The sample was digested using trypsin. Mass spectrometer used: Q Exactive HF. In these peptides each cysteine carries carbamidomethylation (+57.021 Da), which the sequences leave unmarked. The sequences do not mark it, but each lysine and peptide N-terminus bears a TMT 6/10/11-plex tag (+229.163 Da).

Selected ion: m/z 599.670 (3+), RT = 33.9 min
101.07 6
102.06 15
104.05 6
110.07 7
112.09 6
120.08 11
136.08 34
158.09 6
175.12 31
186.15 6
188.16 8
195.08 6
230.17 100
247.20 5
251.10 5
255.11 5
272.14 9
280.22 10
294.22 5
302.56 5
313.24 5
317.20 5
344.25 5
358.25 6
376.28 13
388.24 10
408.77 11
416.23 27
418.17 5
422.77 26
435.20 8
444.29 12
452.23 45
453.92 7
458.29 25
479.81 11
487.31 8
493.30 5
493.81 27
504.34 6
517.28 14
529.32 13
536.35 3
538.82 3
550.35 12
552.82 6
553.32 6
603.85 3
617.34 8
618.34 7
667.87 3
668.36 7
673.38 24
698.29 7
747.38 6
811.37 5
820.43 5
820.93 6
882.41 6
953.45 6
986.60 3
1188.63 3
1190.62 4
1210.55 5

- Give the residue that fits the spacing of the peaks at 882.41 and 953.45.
  Between the peaks lies a gap of 71.04, matching alanine (A), for which the residue mass is 71.04.

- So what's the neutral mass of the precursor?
  1795.988 Da, from (m/z − 1.00728) × 3.

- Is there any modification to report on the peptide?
  Negative.

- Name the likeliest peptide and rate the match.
  KQEAAIMDYNR
Conf.: high
Alternative assignments: -

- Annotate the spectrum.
  175.12 y1 +R, 452.23 y3 +YN, 698.29 y5 +MD, 811.37 y6 +I, 882.41 y7 +A, 953.45 y8 +A, 1210.55 y10 +QE, 294.22 b1++ +K, 358.25 b2++ +Q, 422.77 b3++ +E, 458.29 b4++ +A, 986.60 b5 +A, 493.81 b5++, 550.35 b6++ +I, 673.38 b8++ +MD, 158.09 y1-NH3, 272.14 y2-NH3, 435.20 y3-NH3, 101.07 immonium Q, 102.06 immonium E, 104.05 immonium M, 112.09 immonium R-NH3, 136.08 immonium Y, 230.17 whole tag

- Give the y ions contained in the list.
  y1, y3, y5, y6, y7, y8 and y10.

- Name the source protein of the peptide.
  Laminin subunit gamma-1 (Lamc1, P02468), residues 1565 to 1575.